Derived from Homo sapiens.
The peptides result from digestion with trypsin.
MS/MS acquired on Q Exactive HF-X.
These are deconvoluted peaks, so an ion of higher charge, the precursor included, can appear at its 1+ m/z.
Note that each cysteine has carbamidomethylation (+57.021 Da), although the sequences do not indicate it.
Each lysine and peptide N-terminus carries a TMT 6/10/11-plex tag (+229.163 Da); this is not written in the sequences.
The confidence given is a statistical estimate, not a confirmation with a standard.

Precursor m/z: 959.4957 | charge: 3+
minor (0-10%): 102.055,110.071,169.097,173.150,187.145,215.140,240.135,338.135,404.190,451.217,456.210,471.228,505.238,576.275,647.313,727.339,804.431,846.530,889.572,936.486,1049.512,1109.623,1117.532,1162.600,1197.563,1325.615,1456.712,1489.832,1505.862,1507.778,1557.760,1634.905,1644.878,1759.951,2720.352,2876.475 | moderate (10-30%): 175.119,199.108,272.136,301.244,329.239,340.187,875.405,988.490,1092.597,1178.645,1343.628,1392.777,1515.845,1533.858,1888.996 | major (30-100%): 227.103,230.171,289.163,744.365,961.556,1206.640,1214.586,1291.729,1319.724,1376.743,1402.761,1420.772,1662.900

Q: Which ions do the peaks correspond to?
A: b6 (1206.640), y2 (289.163), y11 (1214.586), b8 (1420.772), b4 (961.556), b7 (1319.724), y7 (744.365), b10 (1662.900), b8-H2O (1402.761), a7 (1291.729), tag ion (230.171), int. EP (227.103), b9 (1533.858), int. LEP (340.187), y8 (875.405), a6 (1178.645), a8 (1392.777), b9-H2O (1515.845), y9 (988.490), y1 (175.119), y2-NH3 (272.136), b5 (1092.597), b1 (329.239), y12 (1343.628), b12 (1888.996), int. EP-CO (199.108), a1 (301.244), a9 (1505.862), y13 (1456.712), a10 (1634.905), y10 (1117.532), y7-NH3 (727.339), b10-H2O (1644.878), int. PA (169.097), int. PAATD (456.210), y14 (1557.760), int. LT (215.140), y5 (576.275), y6 (647.313), int. PAA (240.135), y12-H2O (1325.615), y11-NH3 (1197.563), b3 (846.530), int. LT-CO (187.145), b11 (1759.951), precursor (2876.475), b12-NH3^2 (936.486), int. PEIM (471.228), imm(E) (102.055), y4 (505.238), y3 (404.190)

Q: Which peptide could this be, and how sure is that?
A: VCKDMNLTLEPEIMPAATDNR - 99%